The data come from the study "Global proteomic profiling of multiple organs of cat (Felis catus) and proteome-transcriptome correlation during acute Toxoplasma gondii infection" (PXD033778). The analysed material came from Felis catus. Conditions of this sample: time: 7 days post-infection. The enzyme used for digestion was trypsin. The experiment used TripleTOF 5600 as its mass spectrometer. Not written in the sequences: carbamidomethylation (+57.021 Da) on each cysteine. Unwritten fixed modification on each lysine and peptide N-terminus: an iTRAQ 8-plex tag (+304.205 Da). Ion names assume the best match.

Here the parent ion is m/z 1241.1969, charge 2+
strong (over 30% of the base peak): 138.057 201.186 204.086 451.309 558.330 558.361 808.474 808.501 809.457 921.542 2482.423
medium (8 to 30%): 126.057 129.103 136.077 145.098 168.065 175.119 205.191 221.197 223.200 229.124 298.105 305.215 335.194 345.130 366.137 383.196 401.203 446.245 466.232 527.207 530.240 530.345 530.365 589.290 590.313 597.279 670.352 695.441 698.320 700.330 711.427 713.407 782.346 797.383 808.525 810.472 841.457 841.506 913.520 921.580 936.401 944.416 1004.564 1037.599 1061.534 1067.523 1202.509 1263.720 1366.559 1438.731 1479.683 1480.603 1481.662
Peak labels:
- y3 +PYK, 711.427
- y4 +P, 808.474
- y5 +L, 921.580
- y8 +NLD, 1263.720
- b3 +GPV, 558.361
- b6 +PWY, 1004.564
- a3, 530.365
- Y immonium, 136.077
- intact tag, 305.215
Top hit: GPVPWYTINLDLPPYK
Probability: 90%
Other candidates: nothing close
Chemical formula: C106[13C]14H181N25[15N]2O29
Theoretical neutral mass: 2480.3929 Da
Mass error: -5.5 ppm
Share of listed intensity explained: 22%
Bond coverage: 6 of 15
Organism: Felis catus
Measured neutral mass: 2480.379 Da